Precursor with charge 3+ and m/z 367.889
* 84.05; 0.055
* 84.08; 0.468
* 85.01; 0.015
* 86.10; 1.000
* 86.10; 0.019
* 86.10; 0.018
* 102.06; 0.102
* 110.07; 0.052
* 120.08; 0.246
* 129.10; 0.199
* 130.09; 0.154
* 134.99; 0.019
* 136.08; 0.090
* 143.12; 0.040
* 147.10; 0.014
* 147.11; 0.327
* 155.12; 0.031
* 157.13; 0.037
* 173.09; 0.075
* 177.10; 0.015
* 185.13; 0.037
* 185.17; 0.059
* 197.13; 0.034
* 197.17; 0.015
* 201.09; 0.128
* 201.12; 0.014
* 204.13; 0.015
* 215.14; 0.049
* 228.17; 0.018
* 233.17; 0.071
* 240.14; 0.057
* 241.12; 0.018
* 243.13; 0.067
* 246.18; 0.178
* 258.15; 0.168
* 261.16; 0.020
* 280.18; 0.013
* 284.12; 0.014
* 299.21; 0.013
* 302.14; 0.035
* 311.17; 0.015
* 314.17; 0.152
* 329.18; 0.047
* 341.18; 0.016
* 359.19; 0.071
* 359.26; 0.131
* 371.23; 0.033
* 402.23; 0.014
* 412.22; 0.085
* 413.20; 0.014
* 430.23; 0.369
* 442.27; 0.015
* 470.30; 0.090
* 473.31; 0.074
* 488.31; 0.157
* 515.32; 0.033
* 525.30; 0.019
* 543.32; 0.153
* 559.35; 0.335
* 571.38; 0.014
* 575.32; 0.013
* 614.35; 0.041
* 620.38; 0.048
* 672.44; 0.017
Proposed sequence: KQ[+0.9840]TALAELVK, probability 99%
Modified residues: deamidation on Q2
Elemental formula: C49H88N12O16
Monoisotopic mass: 1100.6441 Da
Protein: Albumin (Alb, P07724)
Location: 549-558
Order taken from the database: K1-Q2
Ions assigned: 147.11 (y1) | 246.18 (y2) | 359.26 (y3) | 488.31 (y4) | 559.35 (y5) | 280.18 (y5++) | 672.44 (y6) | 258.15 (b2) | 359.19 (b3) | 430.23 (b4) | 543.32 (b5) | 614.35 (b6) | 129.10 (y1-H2O) | 130.09 (y1-NH3) | 228.17 (y2-H2O) | 470.30 (y4-H2O) | 240.14 (b2-H2O) | 241.12 (b2-NH3) | 341.18 (b3-H2O) | 412.22 (b4-H2O) | 413.20 (b4-NH3) | 525.30 (b5-H2O) | 402.23 (a4) | 515.32 (a5) | 157.13 (int AL-CO) | 173.09 (int TA) | 185.13 (int AL) | 201.09 (int AE) | 215.14 (int EL-CO) | 243.13 (int EL) | 284.12 (int Q[+0.9840]TA-H2O) | 302.14 (int Q[+0.9840]TA) | 314.17 (int LAE) | 84.05 (imm(E-H2O)) | 84.08 (imm(K-NH3)) | 86.10 (imm(L/I)) | 102.06 (imm(E))

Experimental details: The sample analysed here came from Mus musculus. Enzymatic digestion was performed using trypsin. Recorded with HCD fragmentation (instrument: Q Exactive).